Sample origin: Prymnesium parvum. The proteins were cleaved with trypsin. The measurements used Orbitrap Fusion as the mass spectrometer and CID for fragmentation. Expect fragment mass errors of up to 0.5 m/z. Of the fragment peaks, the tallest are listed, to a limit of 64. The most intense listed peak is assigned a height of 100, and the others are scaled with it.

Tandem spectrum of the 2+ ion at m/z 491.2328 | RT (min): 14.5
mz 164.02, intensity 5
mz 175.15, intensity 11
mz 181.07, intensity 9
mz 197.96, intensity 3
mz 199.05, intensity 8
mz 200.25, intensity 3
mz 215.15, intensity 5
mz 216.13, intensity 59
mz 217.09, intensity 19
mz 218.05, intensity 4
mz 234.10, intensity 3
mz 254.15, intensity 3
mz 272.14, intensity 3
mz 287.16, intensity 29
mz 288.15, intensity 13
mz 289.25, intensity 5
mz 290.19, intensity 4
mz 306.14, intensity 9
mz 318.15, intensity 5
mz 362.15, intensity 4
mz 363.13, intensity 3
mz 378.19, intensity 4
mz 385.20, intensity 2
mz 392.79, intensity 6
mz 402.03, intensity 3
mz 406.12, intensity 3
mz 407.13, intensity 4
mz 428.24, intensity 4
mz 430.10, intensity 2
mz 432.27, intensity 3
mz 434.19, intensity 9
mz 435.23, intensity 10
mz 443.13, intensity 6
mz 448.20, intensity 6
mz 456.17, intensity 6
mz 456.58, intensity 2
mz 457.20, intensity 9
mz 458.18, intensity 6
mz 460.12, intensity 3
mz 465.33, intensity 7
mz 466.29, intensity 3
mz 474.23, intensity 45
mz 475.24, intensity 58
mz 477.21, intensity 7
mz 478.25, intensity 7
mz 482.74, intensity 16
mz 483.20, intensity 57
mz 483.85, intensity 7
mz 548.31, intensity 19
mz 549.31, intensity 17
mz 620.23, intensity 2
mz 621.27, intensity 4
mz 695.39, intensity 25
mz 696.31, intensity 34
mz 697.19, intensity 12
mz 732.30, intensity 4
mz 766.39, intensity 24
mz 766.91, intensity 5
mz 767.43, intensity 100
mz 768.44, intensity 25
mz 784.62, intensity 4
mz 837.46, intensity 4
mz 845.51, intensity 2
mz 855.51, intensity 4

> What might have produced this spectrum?
1) SQAFADQSK, probability 0.99

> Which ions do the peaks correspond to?
- 234.10: y2
- 362.15: y3
- 477.21: y4
- 548.31: y5
- 695.39: y6
- 766.39: y7
- 216.13: b2
- 287.16: b3
- 434.19: b4
- 620.23: b6
- 199.05: b2-NH3
- 483.20: p-NH3²⁺

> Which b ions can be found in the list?
b2, b3, b4 and b6.